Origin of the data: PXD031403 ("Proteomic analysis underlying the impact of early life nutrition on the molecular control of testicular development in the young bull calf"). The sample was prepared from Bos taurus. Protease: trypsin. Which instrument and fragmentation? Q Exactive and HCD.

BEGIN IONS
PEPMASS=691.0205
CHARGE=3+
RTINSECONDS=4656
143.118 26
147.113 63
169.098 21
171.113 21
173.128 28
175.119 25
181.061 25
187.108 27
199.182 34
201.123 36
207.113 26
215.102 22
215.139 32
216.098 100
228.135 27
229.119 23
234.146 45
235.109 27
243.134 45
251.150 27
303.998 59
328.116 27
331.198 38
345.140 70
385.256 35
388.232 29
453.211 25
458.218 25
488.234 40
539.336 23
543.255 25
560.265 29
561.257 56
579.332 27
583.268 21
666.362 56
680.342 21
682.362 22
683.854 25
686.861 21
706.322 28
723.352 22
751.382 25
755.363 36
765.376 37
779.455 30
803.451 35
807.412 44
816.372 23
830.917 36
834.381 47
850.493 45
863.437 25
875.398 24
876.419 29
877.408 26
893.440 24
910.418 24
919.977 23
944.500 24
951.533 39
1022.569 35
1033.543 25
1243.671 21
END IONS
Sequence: SQELLEEGYATALSGHPLR (confidence 99%)
Intensity explained: 28%
Cleavages seen: 11 of 18
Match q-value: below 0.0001
Protein match: Stabilin 1 (STAB1, A0AAA9S6P2)
Protein positions: 1692-1710
Protein's organism: Bos taurus
Measured neutral mass: 2070.040 Da
Labelled peaks:
  175.119 y1+
  385.256 y3+
  579.332 y5+
  666.362 y6+
  779.455 y7+
  850.493 y8+
  951.533 y9+
  1022.569 y10+
  807.412 y15++
  216.098 b2+
  345.140 b3+
  458.218 b4+
  919.977 y17-NH3++
  328.116 b3-NH3+